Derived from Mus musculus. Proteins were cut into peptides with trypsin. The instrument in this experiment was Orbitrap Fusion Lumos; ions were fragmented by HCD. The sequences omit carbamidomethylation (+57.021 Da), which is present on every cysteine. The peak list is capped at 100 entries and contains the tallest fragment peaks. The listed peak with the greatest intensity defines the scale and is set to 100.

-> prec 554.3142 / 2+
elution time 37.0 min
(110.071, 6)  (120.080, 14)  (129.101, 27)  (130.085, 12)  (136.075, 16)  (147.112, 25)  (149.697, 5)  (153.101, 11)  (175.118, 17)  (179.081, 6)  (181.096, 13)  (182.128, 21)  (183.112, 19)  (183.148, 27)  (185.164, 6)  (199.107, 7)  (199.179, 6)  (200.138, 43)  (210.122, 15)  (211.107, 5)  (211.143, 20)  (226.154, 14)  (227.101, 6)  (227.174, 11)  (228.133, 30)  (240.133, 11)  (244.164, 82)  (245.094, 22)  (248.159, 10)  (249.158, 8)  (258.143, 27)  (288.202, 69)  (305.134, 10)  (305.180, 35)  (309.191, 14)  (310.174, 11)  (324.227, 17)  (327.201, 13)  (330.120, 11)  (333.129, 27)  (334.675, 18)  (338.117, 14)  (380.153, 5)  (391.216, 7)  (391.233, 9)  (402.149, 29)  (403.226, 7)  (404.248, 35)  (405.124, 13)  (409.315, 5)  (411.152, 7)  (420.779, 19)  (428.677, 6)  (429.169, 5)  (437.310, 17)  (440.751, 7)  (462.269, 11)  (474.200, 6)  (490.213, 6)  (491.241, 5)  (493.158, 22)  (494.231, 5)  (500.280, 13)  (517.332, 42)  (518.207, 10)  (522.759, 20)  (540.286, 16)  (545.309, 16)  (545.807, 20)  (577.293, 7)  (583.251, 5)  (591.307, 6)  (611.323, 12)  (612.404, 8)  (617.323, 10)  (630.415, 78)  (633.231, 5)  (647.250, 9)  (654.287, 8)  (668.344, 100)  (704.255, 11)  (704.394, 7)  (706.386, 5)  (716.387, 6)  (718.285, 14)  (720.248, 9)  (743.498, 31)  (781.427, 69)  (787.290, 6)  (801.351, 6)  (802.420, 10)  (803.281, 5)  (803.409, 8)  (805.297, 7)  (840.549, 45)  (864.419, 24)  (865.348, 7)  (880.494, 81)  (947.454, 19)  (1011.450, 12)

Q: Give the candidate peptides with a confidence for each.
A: QVVLGAHDLR (high, 99%)

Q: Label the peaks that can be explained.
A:
* 668.344 = y6
* 880.494 = y8
* 288.202 = y2
* 781.427 = y7
* 200.138 = a2
* 228.133 = b2
* 545.807 = precursor-H2O^2+ M+1
* 334.675 = y6^2+
* 175.118 = y1
* 540.286 = y4
* 545.309 = precursor-H2O^2+
* 210.122 = b2-H2O
* 309.191 = b3-H2O
* 327.201 = b3
* 611.323 = y5
* 310.174 = b3-NH3
* 802.420 = b8-H2O
* 440.751 = y8^2+
* 391.216 = y7^2+
* 403.226 = y3
* 110.071 = imm H
* 211.107 = b2-NH3